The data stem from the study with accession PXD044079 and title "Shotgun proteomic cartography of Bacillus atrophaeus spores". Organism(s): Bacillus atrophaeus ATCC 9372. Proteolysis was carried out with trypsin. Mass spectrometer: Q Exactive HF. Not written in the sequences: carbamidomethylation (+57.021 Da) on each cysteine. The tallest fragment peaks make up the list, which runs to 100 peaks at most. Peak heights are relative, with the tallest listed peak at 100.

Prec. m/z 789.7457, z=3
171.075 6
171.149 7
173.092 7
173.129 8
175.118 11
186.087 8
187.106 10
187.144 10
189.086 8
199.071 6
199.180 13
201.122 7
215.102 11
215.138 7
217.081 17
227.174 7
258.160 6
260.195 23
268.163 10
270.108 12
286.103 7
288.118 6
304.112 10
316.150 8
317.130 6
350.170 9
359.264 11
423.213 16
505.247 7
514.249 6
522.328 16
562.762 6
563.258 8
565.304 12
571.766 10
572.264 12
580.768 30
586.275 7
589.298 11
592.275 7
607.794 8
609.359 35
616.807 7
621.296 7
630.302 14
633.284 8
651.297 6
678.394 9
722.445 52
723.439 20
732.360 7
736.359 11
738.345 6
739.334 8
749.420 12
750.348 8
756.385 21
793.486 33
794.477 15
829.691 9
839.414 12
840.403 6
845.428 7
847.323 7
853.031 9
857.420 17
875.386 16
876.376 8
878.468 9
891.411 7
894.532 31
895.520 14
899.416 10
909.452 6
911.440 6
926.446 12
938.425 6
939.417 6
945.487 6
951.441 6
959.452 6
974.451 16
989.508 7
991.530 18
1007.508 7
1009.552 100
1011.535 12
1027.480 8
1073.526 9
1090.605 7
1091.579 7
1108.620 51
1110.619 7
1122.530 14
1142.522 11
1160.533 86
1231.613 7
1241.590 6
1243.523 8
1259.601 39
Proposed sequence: WVHYGLTSTDVVDTALSYVLK
Reliability: 99%
Other candidates: none found
Molecular formula: C110H167N25O33
Calculated mass: 2366.2158 Da
Precursor error: -0.2 ppm
Share of listed intensity explained: 65%
Protein: Adenylosuccinate lyase (BATR1942_00745, A0ABM5LTJ1)
Protein's organism: Bacillus atrophaeus
Precursor neutral mass: 2366.215 Da
Assignments: y9 = 1009.552 | b10 = 1160.533 | y6 = 722.445 | y10 = 1108.620 | b11 = 1259.601 | y5 = 609.359 | y7 = 793.486 | y8 = 894.532 | b10++ = 580.768 | y2 = 260.195 | b6 = 756.385 | y9-H2O = 991.530 | internal TD = 217.081 | b7 = 857.420 | y4 = 522.328 | b3 = 423.213 | b11++ = 630.302 | b10-H2O++ iso1 = 572.264 | b8-H2O = 926.446 | internal DTA-H2O = 270.108 | b7-H2O = 839.414 | b10-H2O = 1142.522 | y3 = 359.264 | internal DV = 215.102 | internal DV-CO = 187.106 | b10-H2O++ = 571.766 | internal STD = 304.112 | internal LT-CO = 187.144 | internal SYV = 350.170 | internal TS = 189.086 | b9-H2O = 1027.480 | internal TDV = 316.150 | internal LS-CO = 173.129 | internal TA = 173.092 | internal STD-H2O = 286.103 | y10-H2O = 1090.605 | b4 = 586.275 | b11-H2O++ = 621.296 | internal LS = 201.122 | y10-NH3 = 1091.579 | a11 = 1231.613 | internal LT = 215.138 | b11-H2O = 1241.590 | b9-H2O++ = 514.249 | internal TD-H2O = 199.071 | internal DTA = 288.118 | a2 = 258.160 | internal TS-H2O = 171.075